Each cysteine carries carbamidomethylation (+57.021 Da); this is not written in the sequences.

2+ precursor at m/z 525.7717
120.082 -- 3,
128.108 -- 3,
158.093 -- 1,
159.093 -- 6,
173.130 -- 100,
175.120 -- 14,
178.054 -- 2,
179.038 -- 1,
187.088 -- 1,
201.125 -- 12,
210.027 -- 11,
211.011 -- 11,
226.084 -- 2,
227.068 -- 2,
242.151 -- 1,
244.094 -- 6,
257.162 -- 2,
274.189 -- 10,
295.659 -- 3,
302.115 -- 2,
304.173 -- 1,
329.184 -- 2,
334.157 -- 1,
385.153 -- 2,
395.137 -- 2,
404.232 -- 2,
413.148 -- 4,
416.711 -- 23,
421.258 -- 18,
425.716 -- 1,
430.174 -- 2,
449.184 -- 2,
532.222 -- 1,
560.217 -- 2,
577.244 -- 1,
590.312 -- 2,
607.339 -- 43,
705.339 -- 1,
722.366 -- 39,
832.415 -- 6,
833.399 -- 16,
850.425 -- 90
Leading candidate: SIQDWFVR
Chance of being right: 99%
Lower-ranked matches: none
Elemental formula: C49H71N13O13 | Calculated monoisotopic mass: 1049.5294 Da | Cleavages seen: 6 of 7 | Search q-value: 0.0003 | Source protein: Cobalt-zinc-cadmium resistance protein CzcA (czcA, Q1Q4X2) | Protein positions: 156-163 | Taxon: Kuenenia stuttgartiensis | Precursor neutral mass: 1049.529 Da | Order not fixed by the main ion series: S1-I2
Peak identities:
mz,ion
120.082,immonium F
158.093,y1-NH3
159.093,immonium W
173.130,a2
175.120,y1
201.125,b2
242.151,int(IQ)
244.094,int(QD)
257.162,y2-NH3
274.189,y2
295.659,y4-NH3 2+
302.115,int(DW)
304.173,y4 2+
329.184,b3
334.157,int(WF)
404.232,y3-NH3
416.711,y6-H2O 2+
421.258,y3
425.716,y6 2+
430.174,int(QDW)
449.184,int(DWF)
577.244,int(QDWF)
590.312,y4-NH3
607.339,y4
705.339,y5-NH3
722.366,y5
832.415,y6-H2O
833.399,y6-NH3
850.425,y6

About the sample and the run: The sample was taken from Candidatus Kuenenia stuttgartensis. Recorded for this sample: run type: fraction series; strain: CSTR1; material: cell extract; extract: size exclusion fraction F3 (0.5 mL); fraction: F3. Protein cleavage by trypsin. The mass spectrometer used was Orbitrap Fusion, with HCD as the fragmentation method.